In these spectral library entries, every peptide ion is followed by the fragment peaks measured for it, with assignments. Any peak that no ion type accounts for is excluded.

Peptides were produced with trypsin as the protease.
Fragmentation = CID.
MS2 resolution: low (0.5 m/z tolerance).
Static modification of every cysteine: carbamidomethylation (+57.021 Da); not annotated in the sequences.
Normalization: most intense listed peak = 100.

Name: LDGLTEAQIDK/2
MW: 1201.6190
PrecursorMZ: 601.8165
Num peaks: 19
201.08 9 a(2)
229.08 18 b(2)
258.02 6 a(3)
285.99 13 b(3)
482.14 16 b(5)-H2O
503.34 7 y(4)
574.20 13 y(5)
592.62 71 precursor-H2O++
629.17 9 b(6)
682.37 13 b(7)-H2O
700.20 6 b(7)
703.39 24 y(6)
804.37 100 y(7)
805.46 54 y(7) isotope
941.44 14 b(9)
974.40 27 y(9)
975.41 17 y(9) isotope
1039.40 12 b(10)-NH3
1056.48 10 b(10)
Assignment confidence: 0.99

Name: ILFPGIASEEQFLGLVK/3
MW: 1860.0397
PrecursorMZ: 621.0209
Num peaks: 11
456.04 13 b(9)-H2O++
529.17 22 y(5) or b(10)++
575.72 23 y(10)++
611.02 70 y(11)++
641.38 16 b(6)
723.48 17 b(13)++
744.54 31 y(14)++
752.23 36 b(14)++
808.37 29 b(15)++
818.14 76 y(15)++
858.13 100 b(16)++
Assignment confidence: 0.99